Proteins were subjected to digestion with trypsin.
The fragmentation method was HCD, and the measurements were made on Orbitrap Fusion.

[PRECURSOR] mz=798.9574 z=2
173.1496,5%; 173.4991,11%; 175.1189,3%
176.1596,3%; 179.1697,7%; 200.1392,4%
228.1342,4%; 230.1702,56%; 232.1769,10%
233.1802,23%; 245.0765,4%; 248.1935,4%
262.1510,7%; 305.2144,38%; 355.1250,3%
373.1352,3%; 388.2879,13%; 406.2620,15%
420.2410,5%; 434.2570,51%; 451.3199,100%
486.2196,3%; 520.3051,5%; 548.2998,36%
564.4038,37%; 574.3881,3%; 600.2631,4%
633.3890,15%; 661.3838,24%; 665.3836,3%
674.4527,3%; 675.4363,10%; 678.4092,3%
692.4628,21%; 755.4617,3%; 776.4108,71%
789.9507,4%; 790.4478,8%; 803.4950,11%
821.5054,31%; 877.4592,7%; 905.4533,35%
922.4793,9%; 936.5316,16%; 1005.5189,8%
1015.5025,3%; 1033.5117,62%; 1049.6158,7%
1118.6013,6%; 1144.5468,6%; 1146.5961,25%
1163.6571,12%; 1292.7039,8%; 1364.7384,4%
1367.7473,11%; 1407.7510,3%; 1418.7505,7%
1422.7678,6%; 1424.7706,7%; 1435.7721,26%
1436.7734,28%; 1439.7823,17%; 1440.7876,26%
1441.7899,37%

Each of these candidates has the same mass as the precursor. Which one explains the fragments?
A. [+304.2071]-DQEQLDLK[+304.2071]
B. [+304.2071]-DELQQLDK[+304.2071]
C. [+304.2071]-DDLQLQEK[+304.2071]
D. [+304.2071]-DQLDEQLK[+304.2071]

D - [+304.2071]-DQLDEQLK[+304.2071].

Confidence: secure, 99%
Matched peaks:
  245.08 DE internal
  305.21 cleaved tag
  355.13 DEQ-H2O internal
  373.14 DEQ internal
  420.24 b1
  451.32 y1
  486.22 QLDE internal
  520.31 a2
  548.30 b2
  564.40 y2
  633.39 a3
  661.38 b3
  674.45 y3-H2O
  675.44 y3-NH3
  692.46 y3
  776.41 b4
  789.95 prec-H2O 2+
  790.45 prec-NH3 2+
  803.50 y4-H2O
  821.51 y4
  877.46 a5
  905.45 b5
  936.53 y5
  1005.52 a6
  1015.50 b6-H2O
  1033.51 b6
  1049.62 y6
  1118.60 a7
  1146.60 b7